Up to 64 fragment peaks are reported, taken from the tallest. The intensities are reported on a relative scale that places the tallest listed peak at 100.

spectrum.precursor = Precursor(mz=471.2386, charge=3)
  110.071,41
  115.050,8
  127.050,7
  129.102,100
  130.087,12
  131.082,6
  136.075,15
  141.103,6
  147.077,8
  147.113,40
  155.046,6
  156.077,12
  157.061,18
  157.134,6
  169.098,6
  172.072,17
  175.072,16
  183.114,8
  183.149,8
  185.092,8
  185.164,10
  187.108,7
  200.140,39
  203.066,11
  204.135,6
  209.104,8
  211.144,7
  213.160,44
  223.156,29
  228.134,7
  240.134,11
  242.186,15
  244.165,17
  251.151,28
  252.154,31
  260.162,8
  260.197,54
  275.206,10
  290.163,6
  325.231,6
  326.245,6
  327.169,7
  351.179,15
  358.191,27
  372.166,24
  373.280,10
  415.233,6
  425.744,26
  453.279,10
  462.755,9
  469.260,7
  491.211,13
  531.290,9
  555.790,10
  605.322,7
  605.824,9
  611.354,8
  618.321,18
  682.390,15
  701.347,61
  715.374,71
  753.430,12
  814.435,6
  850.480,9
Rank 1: SDVADHFDHIKK (prob. 0.75)
Peak labels: y1 at 147.113, y2 at 275.206, y7++ at 462.755, y9++ at 555.790, y10++ at 605.322, b2 at 203.066, y1-H2O at 129.102, y1-NH3 at 130.087, a2 at 175.072, Imm-H at 110.071, y10++ iso1 at 605.824

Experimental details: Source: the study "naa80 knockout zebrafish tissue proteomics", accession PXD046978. The sample comes from Danio rerio. Zebrafish carrying CRISPR knockout alleles of naa80, the actin N-terminal acetyltransferase, were used to test whether Naa80 acetylates actins in vivo. Skeletal muscle, heart and gut from wild-type, heterozygous and homozygous (two allele) adult fish were analysed by shotgun proteomics to read actin N-terminal acetylation status. Recorded for this sample: material: gut; genotype: wild type. enzyme=trypsin. Data were collected with HCD fragmentation on Orbitrap Exploris 480.